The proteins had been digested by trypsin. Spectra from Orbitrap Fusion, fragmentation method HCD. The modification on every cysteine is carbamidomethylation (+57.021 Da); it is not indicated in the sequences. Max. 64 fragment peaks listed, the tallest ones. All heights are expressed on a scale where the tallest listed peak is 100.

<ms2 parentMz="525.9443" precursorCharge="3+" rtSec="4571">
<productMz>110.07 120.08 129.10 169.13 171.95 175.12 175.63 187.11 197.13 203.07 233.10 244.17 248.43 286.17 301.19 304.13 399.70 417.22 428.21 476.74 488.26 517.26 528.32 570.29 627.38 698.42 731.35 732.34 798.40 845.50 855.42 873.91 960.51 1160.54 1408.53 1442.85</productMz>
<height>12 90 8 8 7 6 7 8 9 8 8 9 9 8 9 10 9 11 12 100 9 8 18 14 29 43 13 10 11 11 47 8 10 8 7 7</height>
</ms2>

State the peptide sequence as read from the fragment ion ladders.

Precursor at m/z 525.9443 and 3+, hence neutral mass 1574.811 Da.

The y series goes from the C-terminus, and its starting value is water plus a proton (19.018):
y2 244.17: +225.15 = maybe K + P; order not shown
y3 301.19: +57.02 = G
y5 528.32: +227.13 = maybe A + R, or L/I + N, or Q + V; order not shown
y6 627.38: +99.06 = V
y7 698.42: +71.04 = A
y8 845.50: +147.08 = F
y9 960.51: +115.01 = D
Whole peptide (MH+) minus the last y ion: 615.31 = an unassigned stretch

b ions: N-terminus first, starting mass one proton (1.007):
b2 233.10: +232.09 = maybe M + T; order not shown
b3 304.13: +71.03 = A
b4 417.22: +113.09 = L/I
b5 488.26: +71.04 = A
b7 731.35: +243.09 = maybe D + Q, or E + N, or G + W; order not shown

Joining the ladders at b 488.26 and y 960.51: 128.06 = Q

Sequence with mass gaps: <232.09>ALAQDFAV<227.13>G<225.15>. Leu and Ile weigh the same, so both are written L.

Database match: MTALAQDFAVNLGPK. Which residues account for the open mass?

Gap 232.09 -> MT (232.088)
Gap 227.13 -> NL (227.127)
Gap 225.15 -> PK (225.148)
Calculated mass 1574.813 Da; observed 1574.811 Da.

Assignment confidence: 99%
Assigned peaks:
244.17 y2 +PK
301.19 y3 +G
528.32 y5 +NL
627.38 y6 +V
698.42 y7 +A
845.50 y8 +F
960.51 y9 +D
233.10 b2 +MT
304.13 b3 +A
417.22 b4 +L
488.26 b5 +A
731.35 b7 +QD
129.10 y1-H2O
286.17 internal-TAL
428.21 internal-LAQD
120.08 imm. F